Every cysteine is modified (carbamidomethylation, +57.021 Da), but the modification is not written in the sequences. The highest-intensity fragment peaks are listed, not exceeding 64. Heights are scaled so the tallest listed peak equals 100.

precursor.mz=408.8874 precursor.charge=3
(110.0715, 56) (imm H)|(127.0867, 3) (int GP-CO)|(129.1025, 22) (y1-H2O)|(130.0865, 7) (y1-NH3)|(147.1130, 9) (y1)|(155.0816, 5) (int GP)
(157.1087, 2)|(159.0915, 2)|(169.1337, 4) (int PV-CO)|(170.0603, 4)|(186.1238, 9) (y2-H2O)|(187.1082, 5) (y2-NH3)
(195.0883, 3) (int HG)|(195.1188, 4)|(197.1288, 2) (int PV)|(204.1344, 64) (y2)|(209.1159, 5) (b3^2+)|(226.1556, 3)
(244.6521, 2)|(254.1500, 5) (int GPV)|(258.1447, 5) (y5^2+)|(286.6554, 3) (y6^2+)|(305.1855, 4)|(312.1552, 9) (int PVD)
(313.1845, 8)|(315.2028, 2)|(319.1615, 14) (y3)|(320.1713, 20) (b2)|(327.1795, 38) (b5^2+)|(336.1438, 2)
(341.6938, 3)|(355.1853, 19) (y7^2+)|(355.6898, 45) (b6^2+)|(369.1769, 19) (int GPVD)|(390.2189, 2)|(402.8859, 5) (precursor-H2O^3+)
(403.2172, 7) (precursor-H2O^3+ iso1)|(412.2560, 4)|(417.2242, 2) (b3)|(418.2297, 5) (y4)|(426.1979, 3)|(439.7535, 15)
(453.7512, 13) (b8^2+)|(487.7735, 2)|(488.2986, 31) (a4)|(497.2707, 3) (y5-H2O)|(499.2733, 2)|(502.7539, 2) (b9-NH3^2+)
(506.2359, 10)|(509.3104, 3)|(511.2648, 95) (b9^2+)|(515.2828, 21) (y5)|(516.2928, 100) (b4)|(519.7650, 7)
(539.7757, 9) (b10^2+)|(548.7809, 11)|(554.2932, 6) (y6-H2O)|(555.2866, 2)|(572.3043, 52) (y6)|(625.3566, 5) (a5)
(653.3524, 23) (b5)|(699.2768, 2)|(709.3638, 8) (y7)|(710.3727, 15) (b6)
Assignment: RYPVHGPVDGK
P(correct): 0.99
Theoretical neutral mass: 1223.6411 Da
Matched intensity: 88%
Observed mass: 1223.640 Da

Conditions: Conditions of this sample: run type: standard. Fragment ions were generated by HCD. Origin: chemical peptide synthesis.